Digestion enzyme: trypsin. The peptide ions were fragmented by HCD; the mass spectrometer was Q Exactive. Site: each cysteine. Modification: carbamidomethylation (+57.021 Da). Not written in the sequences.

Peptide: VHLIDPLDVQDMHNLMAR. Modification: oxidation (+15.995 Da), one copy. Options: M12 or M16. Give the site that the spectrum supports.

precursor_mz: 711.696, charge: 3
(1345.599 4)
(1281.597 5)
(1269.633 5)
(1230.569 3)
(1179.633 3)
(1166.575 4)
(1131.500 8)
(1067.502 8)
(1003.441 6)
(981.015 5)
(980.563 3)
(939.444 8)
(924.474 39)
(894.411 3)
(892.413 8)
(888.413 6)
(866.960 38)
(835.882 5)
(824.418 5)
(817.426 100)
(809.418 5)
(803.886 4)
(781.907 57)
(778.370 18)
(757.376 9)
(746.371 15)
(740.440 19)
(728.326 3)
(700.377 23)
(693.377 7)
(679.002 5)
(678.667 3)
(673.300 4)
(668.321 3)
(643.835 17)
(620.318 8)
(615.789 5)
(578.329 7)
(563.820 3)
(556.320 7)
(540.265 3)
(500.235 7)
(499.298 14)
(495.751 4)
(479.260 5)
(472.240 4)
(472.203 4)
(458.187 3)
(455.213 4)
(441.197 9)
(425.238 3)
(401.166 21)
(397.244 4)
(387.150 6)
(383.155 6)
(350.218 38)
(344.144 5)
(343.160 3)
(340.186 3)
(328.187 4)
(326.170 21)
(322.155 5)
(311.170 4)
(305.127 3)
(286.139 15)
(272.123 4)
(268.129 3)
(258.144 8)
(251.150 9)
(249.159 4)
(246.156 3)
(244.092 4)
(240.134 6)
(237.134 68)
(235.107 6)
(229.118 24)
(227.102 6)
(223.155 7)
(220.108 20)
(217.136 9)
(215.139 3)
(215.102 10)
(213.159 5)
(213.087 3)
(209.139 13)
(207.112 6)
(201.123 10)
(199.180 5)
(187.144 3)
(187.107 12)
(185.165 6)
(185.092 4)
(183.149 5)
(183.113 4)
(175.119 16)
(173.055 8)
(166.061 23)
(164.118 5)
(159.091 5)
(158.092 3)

The modified residue is M16: VHLIDPLDVQDMHNLM[+15.9949]AR. The ions y5 at 620.318 and y6 at 757.376 fit M16 and not M12.

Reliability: 90%
Interpreted peaks:
158.092 y1-17
175.119 y1
209.139 a2
237.134 b2
246.156 y2
326.170 int(IDP)
328.187 int(LDV)
343.160 int(DVQ)
350.218 b3
425.238 int(PLDV)
441.197 int(DPLD)
458.187 int(DVQD)
479.260 int(HLID)
556.320 y5-64
578.329 b5
615.789 y10(2+)
620.318 y5
668.321 int(PLDVQD)
673.300 y11(2+)
678.667 y17(3+)
679.002 y17(3+) M+1
693.377 y6-64
746.371 y13-64(2+)
757.376 y6
778.370 y13(2+)
803.886 y14-64(2+)
824.418 y7-64
835.882 y14(2+)
888.413 y7
939.444 y8-64
1003.441 y8
1067.502 y9-64
1131.500 y9
1166.575 y10-64
1230.569 y10
1281.597 y11-64
1345.599 y11
Probable co-eluting peptide: GDLDVAYLCETRPVLQGAR (3+, m/z 711.70): b2 173.055, b3 286.139, b4 401.166, b5 500.235, y7 740.440